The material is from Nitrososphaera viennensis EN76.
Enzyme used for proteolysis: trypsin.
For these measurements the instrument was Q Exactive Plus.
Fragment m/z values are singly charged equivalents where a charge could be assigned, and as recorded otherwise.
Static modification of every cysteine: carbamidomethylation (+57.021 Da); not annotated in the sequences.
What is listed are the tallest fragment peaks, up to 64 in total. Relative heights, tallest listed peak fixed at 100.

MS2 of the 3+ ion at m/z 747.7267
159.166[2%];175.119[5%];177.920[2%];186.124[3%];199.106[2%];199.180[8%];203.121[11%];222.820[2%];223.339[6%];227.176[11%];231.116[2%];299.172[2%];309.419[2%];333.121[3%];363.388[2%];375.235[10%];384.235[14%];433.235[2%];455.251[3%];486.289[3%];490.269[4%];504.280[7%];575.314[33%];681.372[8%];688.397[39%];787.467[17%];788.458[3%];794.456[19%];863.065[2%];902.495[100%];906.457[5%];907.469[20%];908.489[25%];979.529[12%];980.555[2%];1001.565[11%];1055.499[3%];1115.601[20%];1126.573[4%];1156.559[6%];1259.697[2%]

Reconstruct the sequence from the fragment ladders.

Precursor record: m/z 747.7267 | charge 3+ | neutral mass 2240.158 Da.

y-ion series, C-terminus onward, starting at 19.018 (water plus a proton):
y1 175.119: +156.101 = R
y3 375.235: +200.116 = maybe L/I + S, or T + V; order not shown
y4 504.280: +129.045 = E
y5 575.314: +71.034 = A
y6 688.397: +113.083 = L/I
y7 787.467: +99.070 = V
y8 902.495: +115.028 = D
y9 1001.565: +99.070 = V
y10 1115.601: +114.036 = N
Gap from the last y ion to MH+: 1125.56 = residues not identified by this step

b ladder from the N-terminus, baseline proton = 1.007:
b? 384.235: +383.228 = residues not identified by this step
b? 681.372: +297.137 = residues not identified by this step
b? 794.456: +113.084 = L/I
b? 908.489: +114.033 = N
b? 979.529: +71.040 = A
b? 1126.573: +147.044 = M(+15.99)

Together the steps give (383.228 Da)(297.137 Da)LNAM[Oxidation]NVDVLAE(200.116 Da)R, with each open stretch written as its mass. Leu and Ile weigh the same, so both are written L.

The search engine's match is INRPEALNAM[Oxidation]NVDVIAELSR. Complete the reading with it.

383.228 = INR (calculated 383.228)
297.137 = PEA (calculated 297.132)
200.116 = LS (calculated 200.116)
Calculated mass 2240.158 Da; observed 2240.158 Da.

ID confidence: 99%
What each peak is: 175.119 -> y1, 299.172 -> int(ALN), 333.121 -> int(NAM[Oxidation]), 375.235 -> y3, 384.235 -> b3, 490.269 -> b9(2+), 504.280 -> y4, 575.314 -> y5, 681.372 -> b6, 688.397 -> y6, 787.467 -> y7, 794.456 -> b7, 902.495 -> y8, 908.489 -> b8, 979.529 -> b9, 1001.565 -> y9, 1115.601 -> y10, 1126.573 -> b10